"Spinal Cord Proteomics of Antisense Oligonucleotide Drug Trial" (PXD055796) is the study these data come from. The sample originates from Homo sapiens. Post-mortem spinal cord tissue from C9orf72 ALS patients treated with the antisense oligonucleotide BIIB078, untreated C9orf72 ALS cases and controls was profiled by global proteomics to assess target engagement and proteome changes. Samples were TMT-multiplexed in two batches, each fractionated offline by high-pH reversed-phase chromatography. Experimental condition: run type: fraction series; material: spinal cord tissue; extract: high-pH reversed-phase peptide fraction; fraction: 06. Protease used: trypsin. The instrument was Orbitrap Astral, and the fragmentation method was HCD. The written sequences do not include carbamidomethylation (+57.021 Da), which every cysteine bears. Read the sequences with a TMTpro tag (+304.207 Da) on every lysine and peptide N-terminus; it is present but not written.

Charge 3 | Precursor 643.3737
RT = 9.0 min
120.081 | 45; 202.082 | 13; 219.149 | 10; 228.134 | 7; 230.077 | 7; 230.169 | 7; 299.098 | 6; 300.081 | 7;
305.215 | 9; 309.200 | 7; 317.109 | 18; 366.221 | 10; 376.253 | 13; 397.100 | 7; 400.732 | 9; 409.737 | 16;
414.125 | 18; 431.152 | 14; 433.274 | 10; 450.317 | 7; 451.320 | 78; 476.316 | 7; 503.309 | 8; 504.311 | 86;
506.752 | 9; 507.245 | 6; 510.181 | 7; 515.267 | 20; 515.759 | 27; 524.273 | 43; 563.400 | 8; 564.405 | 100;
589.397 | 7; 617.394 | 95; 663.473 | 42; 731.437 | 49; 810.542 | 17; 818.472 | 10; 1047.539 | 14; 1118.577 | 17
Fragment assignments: 451.320 -> y1; 564.405 -> y2; 663.473 -> y3; 810.542 -> y4; 376.253 -> b1; 433.274 -> b2; 504.311 -> b3; 617.394 -> b4; 731.437 -> b5; 818.472 -> b6; 1047.539 -> b8; 1118.577 -> b9; 476.316 -> a3; 589.397 -> a4; 202.082 -> int. NS; 228.134 -> int. LN; 230.077 -> int. ND; 299.098 -> int. SND-H2O; 317.109 -> int. SND; 431.152 -> int. NSND; 120.081 -> Imm-F; 305.215 -> tag ion
Sequence: AGALNSNDAFVLK
Conf.: near certain
Lower-ranked matches: none
Precursor error: -1.6 ppm; Intensity explained: 74%; Bond coverage: 11 of 12; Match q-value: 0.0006